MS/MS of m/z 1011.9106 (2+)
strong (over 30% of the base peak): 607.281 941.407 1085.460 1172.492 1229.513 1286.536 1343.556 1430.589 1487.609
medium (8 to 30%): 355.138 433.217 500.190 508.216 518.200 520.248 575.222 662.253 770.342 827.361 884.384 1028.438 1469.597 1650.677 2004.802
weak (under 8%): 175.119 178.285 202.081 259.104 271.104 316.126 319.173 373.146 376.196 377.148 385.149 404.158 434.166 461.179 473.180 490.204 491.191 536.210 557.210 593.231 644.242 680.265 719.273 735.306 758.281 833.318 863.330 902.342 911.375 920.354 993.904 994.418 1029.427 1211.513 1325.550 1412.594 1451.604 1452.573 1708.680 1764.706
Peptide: GGSGGGYGSGGGSGSGGGYSSGGGSR
Estimated probability: 99%
Not ruled out: none
Modifications: none; Molecular formula: C77H115N29O36; Precursor mass error: +0.3 ppm; Intensity explained: 85%; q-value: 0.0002; Taxon: Mus musculus; Measured neutral mass: 2021.807 Da; Order not fixed by the main ion series: G1-S3, G24-S25
Peaks accounted for:
mz,ion
175.119,y(1)
202.081,b(3)
259.104,b(4)
316.126,b(5)
319.173,y(3)
355.138,b(6)-H2O
373.146,b(6)
376.196,y(4)
433.217,y(5)
508.216,a(7)
518.200,b(7)-H2O
520.248,y(6)
536.210,b(7)
575.222,b(8)-H2O
593.231,b(8)
607.281,y(7)
662.253,b(9)-H2O
680.265,b(9)
719.273,b(10)-H2O
735.306,y(19)-H2O^2
770.342,y(8)
827.361,y(9)
833.318,b(12)-H2O
884.384,y(10)
911.375,y(23)^2
920.354,b(13)-H2O
941.407,y(11)
1028.438,y(12)
1085.460,y(13)
1172.492,y(14)
1211.513,y(15)-H2O
1229.513,y(15)
1286.536,y(16)
1325.550,y(17)-H2O
1343.556,y(17)
1430.589,y(18)
1469.597,y(19)-H2O
1487.609,y(19)
1650.677,y(20)
1764.706,y(22)

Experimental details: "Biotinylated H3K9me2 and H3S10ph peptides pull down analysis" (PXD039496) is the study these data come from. Taxonomy: Mus musculus. Conditions of this sample: strain: EGFP-SSC cell line; material: spermatogonial stem cell lysate; treatment: H3K9me2 peptide bait; time: 48 h differentiation co-culture; extract: biotin-streptavidin peptide pull-down, on-bead digest. The digest was prepared with trypsin. Instrument = Orbitrap Fusion Lumos. Multiply charged fragments may be listed at their singly charged m/z, since the data were charge-deconvoluted.